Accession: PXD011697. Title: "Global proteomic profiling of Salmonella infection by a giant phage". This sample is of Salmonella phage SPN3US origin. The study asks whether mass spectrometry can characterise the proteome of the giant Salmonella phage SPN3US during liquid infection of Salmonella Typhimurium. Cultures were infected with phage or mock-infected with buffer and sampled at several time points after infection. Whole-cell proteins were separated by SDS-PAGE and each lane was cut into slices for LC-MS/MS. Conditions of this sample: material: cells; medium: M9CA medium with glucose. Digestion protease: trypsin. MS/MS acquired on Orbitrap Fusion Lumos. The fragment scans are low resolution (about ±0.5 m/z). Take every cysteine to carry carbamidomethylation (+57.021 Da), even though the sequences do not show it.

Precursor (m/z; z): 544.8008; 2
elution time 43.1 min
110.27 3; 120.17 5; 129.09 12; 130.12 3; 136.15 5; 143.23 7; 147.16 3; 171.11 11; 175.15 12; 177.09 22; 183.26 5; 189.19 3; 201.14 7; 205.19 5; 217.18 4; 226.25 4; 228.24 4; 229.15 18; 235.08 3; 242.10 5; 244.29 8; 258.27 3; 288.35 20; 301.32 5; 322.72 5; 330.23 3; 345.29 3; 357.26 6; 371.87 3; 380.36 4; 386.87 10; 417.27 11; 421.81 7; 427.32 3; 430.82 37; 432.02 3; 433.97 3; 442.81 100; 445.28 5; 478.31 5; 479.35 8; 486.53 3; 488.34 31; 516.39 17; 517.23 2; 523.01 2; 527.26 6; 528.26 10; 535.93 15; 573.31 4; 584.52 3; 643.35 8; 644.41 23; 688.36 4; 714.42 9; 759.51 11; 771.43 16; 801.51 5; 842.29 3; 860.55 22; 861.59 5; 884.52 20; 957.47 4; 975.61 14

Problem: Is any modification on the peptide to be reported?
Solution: Modifications to report: none.

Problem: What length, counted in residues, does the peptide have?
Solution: Residue count: 9.

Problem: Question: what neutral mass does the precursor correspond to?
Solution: M = (m/z − 1.00728) × 2 = 1087.587 Da.

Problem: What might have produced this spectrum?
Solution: IDTDKVELR
Probability: 0.99

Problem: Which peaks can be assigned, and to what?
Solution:
- 430.82: y7^2+
- 488.34: y8^2+
- 644.41: y5
- 860.55: y7
- 288.35: y2
- 229.15: b2
- 516.39: y4
- 535.93: parent-18^2+
- 975.61: y8
- 175.15: y1
- 759.51: y6
- 417.27: y3
- 201.14: a2
- 445.28: b4
- 861.59: y7 13C
- 801.51: b7
- 380.36: y6^2+
- 573.31: b5
- 957.47: y8-18
- 427.32: b4-18
- 330.23: b3
- 517.23: y4 13C